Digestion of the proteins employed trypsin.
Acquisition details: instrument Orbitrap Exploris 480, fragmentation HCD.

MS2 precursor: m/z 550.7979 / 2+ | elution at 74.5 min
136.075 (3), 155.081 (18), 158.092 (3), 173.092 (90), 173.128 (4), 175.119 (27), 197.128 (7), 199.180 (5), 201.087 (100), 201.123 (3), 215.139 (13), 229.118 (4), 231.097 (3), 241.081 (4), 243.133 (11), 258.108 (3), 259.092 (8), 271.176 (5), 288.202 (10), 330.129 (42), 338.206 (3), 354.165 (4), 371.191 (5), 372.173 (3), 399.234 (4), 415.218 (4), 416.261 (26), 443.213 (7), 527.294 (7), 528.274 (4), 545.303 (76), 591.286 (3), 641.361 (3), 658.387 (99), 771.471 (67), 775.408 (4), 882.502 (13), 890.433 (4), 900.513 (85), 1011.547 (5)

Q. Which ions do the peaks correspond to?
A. 158.092 -> y1-NH3+; 173.092 -> a2+; 175.119 -> y1+; 201.087 -> b2+; 215.139 -> int EL-CO; 231.097 -> int EE-CO; 241.081 -> int EE-H2O; 243.133 -> int EL; 258.108 -> int EQ; 259.092 -> int EE; 271.176 -> y2-NH3+; 288.202 -> y2+; 330.129 -> b3+; 354.165 -> int EEL-H2O; 371.191 -> int LEQ; 372.173 -> int EEL; 399.234 -> y3-NH3+; 415.218 -> a4+; 416.261 -> y3+; 443.213 -> b4+; 527.294 -> y4-H2O+; 528.274 -> y4-NH3+; 545.303 -> y4+; 641.361 -> y5-NH3+; 658.387 -> y5+; 771.471 -> y6+; 882.502 -> y7-H2O+; 900.513 -> y7+; 1011.547 -> y8-H2O+

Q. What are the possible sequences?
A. AEELLEQLR [99%]